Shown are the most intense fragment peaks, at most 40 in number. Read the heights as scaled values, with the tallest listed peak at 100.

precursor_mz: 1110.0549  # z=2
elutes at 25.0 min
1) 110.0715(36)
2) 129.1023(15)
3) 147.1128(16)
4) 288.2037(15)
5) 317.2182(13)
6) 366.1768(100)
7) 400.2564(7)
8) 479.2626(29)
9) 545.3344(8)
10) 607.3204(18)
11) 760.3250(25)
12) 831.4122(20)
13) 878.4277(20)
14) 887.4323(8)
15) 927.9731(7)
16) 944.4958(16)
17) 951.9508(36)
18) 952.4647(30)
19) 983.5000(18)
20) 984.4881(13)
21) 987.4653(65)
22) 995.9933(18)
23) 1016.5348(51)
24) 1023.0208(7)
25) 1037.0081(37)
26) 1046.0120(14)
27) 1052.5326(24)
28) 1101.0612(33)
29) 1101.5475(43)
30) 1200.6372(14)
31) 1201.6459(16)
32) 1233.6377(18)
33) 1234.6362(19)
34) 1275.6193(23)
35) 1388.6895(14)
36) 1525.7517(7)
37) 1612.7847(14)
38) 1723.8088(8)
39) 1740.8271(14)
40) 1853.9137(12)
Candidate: DLHIQSHISENRDEVEAVK (confidence 0.99)
Modifications: none; Chemical formula: C93H151N29O34; Calculated monoisotopic mass: 2218.0978 Da; Precursor error: -1.2 ppm; Matched intensity: 72%; Cleavages seen: 13 of 18; Protein: Guanine deaminase (GDA, Q9Y2T3); Precursor neutral mass: 2218.095 Da; Residues the ladder does not order: S9-E14
Ion assignments:
| m/z | ion |
|---|---|
| 366.1768 | b3 |
| 987.4653 | b17++ |
| 1101.5475 | precursor-NH3++ |
| 1037.0081 | b18++ |
| 110.0715 | Imm-H |
| 951.9508 | b16++ |
| 1101.0612 | precursor-H2O++ |
| 479.2626 | b4 |
| 1052.5326 | y18++ |
| 1275.6193 | y11 |
| 878.4277 | b15-H2O++ |
| 831.4122 | b7 |
| 607.3204 | b5 |
| 995.9933 | y17++ |
| 944.4958 | b8 |
| 147.1128 | y1 |
| 129.1023 | y1-H2O |
| 1612.7847 | y14 |
| 1740.8271 | y15 |
| 1388.6895 | y12 |
| 317.2182 | y3 |
| 1853.9137 | y16 |
| 545.3344 | y5 |
| 1723.8088 | y15-NH3 |
| 887.4323 | b15++ |
| 1525.7517 | y13 |

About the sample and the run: The sample was sourced from Homo sapiens. The sample: run type: fraction series; strain: HCCLM3; material: cells; health: hepatocellular carcinoma; method: Q Exactive, data-dependent LC-MS/MS. These are HCD spectra.